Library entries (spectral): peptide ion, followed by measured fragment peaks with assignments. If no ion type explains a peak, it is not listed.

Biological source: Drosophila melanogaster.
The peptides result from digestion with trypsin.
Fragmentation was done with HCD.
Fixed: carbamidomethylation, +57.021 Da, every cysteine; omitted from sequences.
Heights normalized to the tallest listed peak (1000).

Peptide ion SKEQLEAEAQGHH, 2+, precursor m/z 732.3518
[110.0720, 540] = immonium H
[156.0776, 1000] = y1
[198.1249, 187] = b2-H2O
[216.1350, 588] = b2
[275.1261, 126] = y2-H2O
[293.1365, 194] = y2
[327.1675, 207] = b3-H2O
[345.1781, 275] = b3
[350.1584, 226] = y3
[456.2090, 115] = b4-NH3
[473.2381, 165] = b4
[478.2185, 109] = y4
[549.2545, 315] = y5
[569.2986, 116] = b5-NH3
[586.3223, 139] = b5
[660.2824, 120] = y6-H2O
[678.2992, 184] = y6
[749.3373, 590] = y7
[860.3674, 194] = y8-H2O
[878.3781, 648] = y8
[991.4603, 443] = y9
[1102.4980, 319] = y10-NH3
[1119.5239, 221] = y10
[1171.5610, 129] = b11
[1230.5641, 156] = y11-H2O
[1248.5657, 352] = y11
[1249.5684, 359] = y11 iso1
[1308.6282, 218] = b12
Estimated probability: 99%

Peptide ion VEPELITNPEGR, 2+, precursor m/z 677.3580
[102.0557, 56] = immonium E
[175.1195, 81] = y1
[199.1087, 290] = internal EP-CO
[199.1813, 91] = internal LI-CO
[201.1243, 320] = a2
[227.1037, 779] = internal EP
[227.1770, 79] = internal LI
[229.1195, 182] = b2
[232.1412, 98] = y2
[243.1346, 39] = internal EL
[340.1881, 598] = internal PEL
[453.2727, 141] = internal PELI
[458.2378, 339] = y4
[554.7935, 42] = y10-NH3^2
[563.3013, 386] = y10^2
[568.2998, 55] = b5
[572.2816, 265] = y5
[668.3657, 39] = internal PELITN
[673.3297, 1000] = y6
[786.4139, 678] = y7
[899.4992, 752] = y8
[1028.5428, 212] = y9
[1125.5955, 574] = y10
Estimated probability: 99%